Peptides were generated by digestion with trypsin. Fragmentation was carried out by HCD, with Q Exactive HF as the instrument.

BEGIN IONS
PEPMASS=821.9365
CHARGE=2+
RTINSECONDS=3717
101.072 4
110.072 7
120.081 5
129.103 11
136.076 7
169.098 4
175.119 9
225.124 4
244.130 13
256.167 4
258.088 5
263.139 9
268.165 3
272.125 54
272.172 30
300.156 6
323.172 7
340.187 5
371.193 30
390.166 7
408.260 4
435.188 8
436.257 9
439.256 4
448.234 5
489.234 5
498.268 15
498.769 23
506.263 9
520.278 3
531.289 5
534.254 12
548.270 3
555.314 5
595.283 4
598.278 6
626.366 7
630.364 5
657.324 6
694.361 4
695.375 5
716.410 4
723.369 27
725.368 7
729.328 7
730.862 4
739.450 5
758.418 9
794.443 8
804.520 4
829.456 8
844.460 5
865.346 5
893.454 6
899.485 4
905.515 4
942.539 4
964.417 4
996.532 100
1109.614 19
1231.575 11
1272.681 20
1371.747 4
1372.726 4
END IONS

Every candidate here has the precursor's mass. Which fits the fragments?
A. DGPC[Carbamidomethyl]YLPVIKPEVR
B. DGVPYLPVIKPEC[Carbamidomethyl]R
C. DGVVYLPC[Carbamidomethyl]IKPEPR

C.

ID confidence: 99%
Identified fragments:
ion	m/z
imm. Y	136.08
y(1)	175.12
a(3)	244.13
internal GVV	256.17
internal VY	263.14
b(3)	272.13
y(2)	272.17
b(4)	371.19
y(4)	498.27
y(8)^2	498.77
a(5)	506.26
b(5)	534.25
y(9)^2	555.31
y(5)	626.37
internal PC[Carbamidomethyl]IKPE	725.37
y(6)	739.45
y(7)	899.49
y(8)	996.53
y(9)	1109.61
y(10)	1272.68
y(11)	1371.75